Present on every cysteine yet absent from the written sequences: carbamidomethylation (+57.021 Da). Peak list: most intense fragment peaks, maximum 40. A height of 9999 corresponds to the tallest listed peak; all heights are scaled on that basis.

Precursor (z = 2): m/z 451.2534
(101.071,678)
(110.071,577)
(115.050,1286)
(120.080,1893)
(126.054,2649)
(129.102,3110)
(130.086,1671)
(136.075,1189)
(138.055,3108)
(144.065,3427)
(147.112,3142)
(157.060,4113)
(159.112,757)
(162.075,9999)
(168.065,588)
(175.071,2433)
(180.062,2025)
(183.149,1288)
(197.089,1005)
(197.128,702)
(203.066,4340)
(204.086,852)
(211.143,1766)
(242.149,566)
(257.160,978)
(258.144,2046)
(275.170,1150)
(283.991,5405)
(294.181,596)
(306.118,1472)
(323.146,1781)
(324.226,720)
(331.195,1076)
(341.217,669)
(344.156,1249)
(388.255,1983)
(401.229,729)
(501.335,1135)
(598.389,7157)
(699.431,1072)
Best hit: SDTPLLQK
How sure: 99%
Other candidates: n/a
Modified residues: none; Molecular formula: C39H68N10O14; Calculated mass: 900.4916 Da; Order not fixed by the main ion series: S1-D2
Fragment annotation: 101.071 (Q immonium), 129.102 (y1-H2O), 130.086 (y1-NH3), 147.112 (y1), 175.071 (a2), 203.066 (b2), 257.160 (y2-H2O), 258.144 (y2-NH3), 275.170 (y2), 324.226 (internal-PLL), 341.217 (y6-H2O++), 388.255 (y3), 501.335 (y4), 598.389 (y5), 699.431 (y6)

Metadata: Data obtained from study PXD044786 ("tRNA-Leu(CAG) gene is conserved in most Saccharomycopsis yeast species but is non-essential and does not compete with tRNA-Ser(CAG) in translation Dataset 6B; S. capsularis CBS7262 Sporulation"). This sample is of Saccharomycopsis capsularis origin. Experimental condition: strain: CBS7262; material: cells; treatment: sporulation conditions; medium: YM agar; time: 24 days at 25°C. Proteins were subjected to digestion with trypsin. Data acquired on Q Exactive. Charge deconvolution was applied to those fragments whose charge was readable.